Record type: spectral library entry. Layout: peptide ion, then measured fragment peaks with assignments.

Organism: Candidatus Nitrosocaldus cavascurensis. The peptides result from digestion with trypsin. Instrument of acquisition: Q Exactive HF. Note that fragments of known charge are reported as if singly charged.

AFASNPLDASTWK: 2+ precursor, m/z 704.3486
917.47/100 = y8
219.11/57 = b2
191.12/45 = a2
120.08/28 = immonium F
1118.54/23 = y10
1189.58/19 = y11
158.96/18
290.15/16 = b3
707.33/16 = y6
592.31/14 = y5
1031.52/13 = y9
521.27/9 = y4
820.42/8 = y7
141.07/7 = internal AS-H2O
210.01/6
434.24/6 = y3
326.17/5 = internal PLD
255.11/5 = internal ASN-H2O
271.11/5
333.19/5 = y2
997.46/5
428.19/5
385.15/4
159.08/4 = internal AS
377.18/4 = b4
147.11/4 = y1
1097.53/4
397.21/4 = internal PLDA
273.12/4 = internal ASN
202.08/3 = internal SN
446.20/3 = internal ASTW
590.78/3
288.13/3 = internal TW
359.17/3 = b4-H2O
183.15/3
899.45/3 = y8-H2O
473.21/3 = b5-H2O
357.16/3 = internal STW-H2O
129.10/3 = y1-H2O
567.28/3
491.23/3 = b5
753.36/2
672.85/2
375.17/2 = internal STW
212.10/2 = internal NP
113.07/2
1014.50/2
474.20/2 = b5-NH3
402.18/2
1129.51/2
159.09/2 = immonium W
771.36/2
440.22/2 = internal NPLD
175.12/2
342.14/2
736.35/2
1429.79/2
130.09/2 = y1-NH3
161.02/2
695.31/2
316.16/2 = y2-NH3
387.17/2
484.24/2 = internal PLDAS
838.83/2
Confidence: 0.99

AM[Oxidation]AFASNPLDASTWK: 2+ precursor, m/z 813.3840
917.47/100 = y8
290.12/88 = b3
219.08/77 = b2
1189.58/62 = y11
138.05/61
1118.55/55 = y10
1407.69/32 = y13
1336.64/29 = y12
202.05/29
592.31/28 = y5
1031.51/24 = y9
120.08/23 = immonium F
437.18/20 = b4
521.27/17 = y4
366.15/15 = internal M[Oxidation]AF
333.19/15 = y2
707.33/15 = y6
147.11/12 = y1
409.19/12 = a4
155.08/11 = b2-CH4SO
444.22/10 = b5-CH4SO
158.96/9
978.50/9
769.32/9
290.15/8 = internal AFA
394.14/8
361.15/8
709.29/8 = b7
749.30/7
279.13/7
508.22/7 = b5
1431.72/7
332.91/7
781.83/7
977.48/6
326.17/6 = internal PLD
525.89/6
427.74/6
597.75/5
1100.53/5 = y10-H2O
486.83/5
178.75/5
546.72/5
144.95/5
533.46/5
Confidence: 0.99